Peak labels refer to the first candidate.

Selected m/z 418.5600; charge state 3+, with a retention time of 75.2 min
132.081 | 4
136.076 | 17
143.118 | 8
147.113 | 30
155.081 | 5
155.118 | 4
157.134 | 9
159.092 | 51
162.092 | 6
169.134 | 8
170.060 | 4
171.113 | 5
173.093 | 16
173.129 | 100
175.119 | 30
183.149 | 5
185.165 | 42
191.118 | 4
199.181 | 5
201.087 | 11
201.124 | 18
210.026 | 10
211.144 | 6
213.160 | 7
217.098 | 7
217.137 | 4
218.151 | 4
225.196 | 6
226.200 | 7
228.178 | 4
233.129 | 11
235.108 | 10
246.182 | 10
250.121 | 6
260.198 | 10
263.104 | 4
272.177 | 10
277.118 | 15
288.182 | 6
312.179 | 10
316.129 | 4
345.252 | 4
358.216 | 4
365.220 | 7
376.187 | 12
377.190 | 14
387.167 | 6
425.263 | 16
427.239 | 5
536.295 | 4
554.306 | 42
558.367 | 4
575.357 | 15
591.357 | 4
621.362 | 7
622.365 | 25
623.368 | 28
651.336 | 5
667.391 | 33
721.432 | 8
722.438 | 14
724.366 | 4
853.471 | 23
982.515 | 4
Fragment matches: 175.119 y1 +R; 312.179 y2 +H; 425.263 y3 +L; 554.306 y4 +E; 667.391 y5 +I; 853.471 y6 +W; 427.239 y6^2+; 982.515 y7 +E; 201.124 b2 +TV; 536.295 y4-H2O; 173.129 a2; 143.118 int(VA-CO); 171.113 int(VA); 173.093 int(AE-CO); 201.087 int(AE); 316.129 int(EW); 387.167 int(AEW); 159.092 Imm-W
Proposed peptides: {"TVAEWIELHR": "99%"}
Chemical formula: C57H88N16O16
Monoisotopic mass: 1252.6564 Da
Bond coverage: 8 of 9
Measured neutral mass: 1252.658 Da

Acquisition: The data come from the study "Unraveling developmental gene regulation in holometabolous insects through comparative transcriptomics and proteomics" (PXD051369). Species: Bombyx mori. The protease here was trypsin. Instrument used: Orbitrap Exploris 480. Fragmentation used: HCD.